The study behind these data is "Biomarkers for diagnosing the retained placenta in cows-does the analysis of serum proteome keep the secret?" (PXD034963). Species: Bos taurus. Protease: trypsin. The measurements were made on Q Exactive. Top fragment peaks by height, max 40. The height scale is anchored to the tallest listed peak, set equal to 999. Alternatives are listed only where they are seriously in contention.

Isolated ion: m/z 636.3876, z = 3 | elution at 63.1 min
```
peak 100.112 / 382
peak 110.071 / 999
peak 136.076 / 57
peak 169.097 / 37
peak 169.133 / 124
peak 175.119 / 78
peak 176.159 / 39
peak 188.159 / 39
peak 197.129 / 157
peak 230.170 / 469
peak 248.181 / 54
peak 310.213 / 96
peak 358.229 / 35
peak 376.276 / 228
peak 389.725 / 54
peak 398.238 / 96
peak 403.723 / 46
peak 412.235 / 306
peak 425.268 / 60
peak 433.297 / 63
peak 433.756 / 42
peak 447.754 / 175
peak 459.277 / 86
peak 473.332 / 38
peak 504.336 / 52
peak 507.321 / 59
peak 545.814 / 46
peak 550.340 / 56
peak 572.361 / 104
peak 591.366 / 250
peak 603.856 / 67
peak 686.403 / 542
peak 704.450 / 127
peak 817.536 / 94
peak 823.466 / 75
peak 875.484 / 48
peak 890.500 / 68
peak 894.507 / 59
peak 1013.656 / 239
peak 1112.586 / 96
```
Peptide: (+229.16)-AASLNHAPVLISQK(+229.16) - 99%
Modified residues: a TMT 6/10/11-plex tag on the N-terminus and a TMT 6/10/11-plex tag on K14 | Precursor error: +0.2 ppm | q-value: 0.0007 | Protein's organism: Bos taurus | Precursor neutral mass: 1906.141 Da | Residues whose order the peaks leave open: A1-S3, P8-V9
Interpreted peaks:
110.071,immonium H
169.097,internal-AP
169.133,internal-PV-28
197.129,internal-PV
230.170,cleaved tag
310.213,internal-PVL
376.276,y1
403.723,b6-17(2+)
412.235,b6(2+)
447.754,b7(2+)
459.277,b3
504.336,y2
545.814,b9(2+)
572.361,b4
591.366,y3
686.403,b5
704.450,y4
817.536,y5
823.466,b6
894.507,b7
1013.656,y7